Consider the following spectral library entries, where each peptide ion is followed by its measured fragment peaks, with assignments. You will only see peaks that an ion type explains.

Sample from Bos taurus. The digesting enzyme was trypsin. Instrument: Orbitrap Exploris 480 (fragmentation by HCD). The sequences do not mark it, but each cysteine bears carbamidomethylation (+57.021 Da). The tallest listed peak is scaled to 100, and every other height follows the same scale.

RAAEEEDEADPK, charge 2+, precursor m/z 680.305
	(129.10, 15%) y1-H2O
	(130.09, 3%) y1-NH3
	(147.11, 13%) y1
	(226.15, 12%) y2-H2O
	(244.17, 83%) y2
	(341.18, 2%) y3-H2O
	(359.19, 3%) y3
	(428.22, 2%) b4
	(557.26, 4%) b5
	(559.27, 2%) y5
	(671.79, 1%) precursor-NH3^2
	(686.31, 3%) b6
	(801.34, 14%) b7
	(902.38, 1%) a8
	(930.38, 8%) b8
	(973.42, 2%) a9
	(1001.42, 4%) b9
	(1099.42, 8%) b10-NH3
	(1116.44, 100%) b10
Est. probability: 99%

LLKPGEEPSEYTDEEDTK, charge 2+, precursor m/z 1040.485
	(129.10, 100%) y1-H2O
	(147.11, 4%) y1
	(199.18, 10%) a2
	(248.16, 14%) y2
	(284.12, 6%) internal PGE
	(413.17, 13%) internal PGEE
	(621.27, 5%) y5
	(767.43, 5%) b7
	(837.35, 6%) y7
	(863.35, 28%) y15^2
	(927.40, 25%) y16^2
	(1000.41, 6%) y8
	(1313.54, 29%) y11
	(1442.58, 6%) y12
	(1628.64, 5%) y14
	(1707.69, 5%) y15-H2O
	(1725.70, 49%) y15
Est. probability: 99%

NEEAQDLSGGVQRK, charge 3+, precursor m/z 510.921
	(129.10, 100%) y1-H2O
	(130.09, 10%) y1-NH3
	(147.11, 13%) y1
	(216.10, 35%) a2
	(244.09, 20%) b2
	(366.21, 13%) y7^2
	(480.27, 12%) y9^2
	(535.78, 19%) y10-NH3^2
	(579.81, 17%) y11^2
	(644.39, 26%) y6
	(731.42, 53%) y7
	(844.50, 15%) y8
	(959.53, 24%) y9
Est. probability: 99%